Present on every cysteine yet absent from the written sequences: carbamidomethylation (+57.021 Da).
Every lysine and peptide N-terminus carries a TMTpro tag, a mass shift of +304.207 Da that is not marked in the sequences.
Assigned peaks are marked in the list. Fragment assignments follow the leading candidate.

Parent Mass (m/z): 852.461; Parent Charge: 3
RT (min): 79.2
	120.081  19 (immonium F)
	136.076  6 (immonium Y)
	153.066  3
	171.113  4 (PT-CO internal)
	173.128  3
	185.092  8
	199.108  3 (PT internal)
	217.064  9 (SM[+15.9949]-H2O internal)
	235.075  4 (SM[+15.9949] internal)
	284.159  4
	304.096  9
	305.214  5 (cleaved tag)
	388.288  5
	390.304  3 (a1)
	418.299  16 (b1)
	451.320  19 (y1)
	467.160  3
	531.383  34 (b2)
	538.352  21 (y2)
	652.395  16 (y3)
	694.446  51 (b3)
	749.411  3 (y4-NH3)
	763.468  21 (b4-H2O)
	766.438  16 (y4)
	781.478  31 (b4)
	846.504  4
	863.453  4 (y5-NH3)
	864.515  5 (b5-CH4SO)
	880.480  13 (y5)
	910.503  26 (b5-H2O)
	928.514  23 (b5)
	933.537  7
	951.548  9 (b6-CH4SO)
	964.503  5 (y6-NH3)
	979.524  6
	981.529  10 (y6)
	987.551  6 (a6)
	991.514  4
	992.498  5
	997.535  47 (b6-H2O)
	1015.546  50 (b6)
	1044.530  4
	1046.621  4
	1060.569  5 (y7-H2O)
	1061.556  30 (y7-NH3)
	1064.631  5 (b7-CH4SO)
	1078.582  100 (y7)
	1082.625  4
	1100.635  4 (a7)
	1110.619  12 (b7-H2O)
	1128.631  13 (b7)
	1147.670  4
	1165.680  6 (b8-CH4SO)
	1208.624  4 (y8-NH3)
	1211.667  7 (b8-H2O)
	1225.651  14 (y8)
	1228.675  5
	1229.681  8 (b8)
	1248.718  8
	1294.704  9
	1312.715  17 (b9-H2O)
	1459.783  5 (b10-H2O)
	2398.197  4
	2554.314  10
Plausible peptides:
- LIYSM[+15.9949]SLTTFPTNNNSK (99%)
Chemical formula: C101[13C]14H185N23[15N]4O35S | Matched intensity: 86% | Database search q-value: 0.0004 | Neutral mass: 2554.361 Da | Residues the ladder does not order: none

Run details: Species of origin: Rattus norvegicus. The digesting enzyme was trypsin. Spectrometer: Q Exactive HF.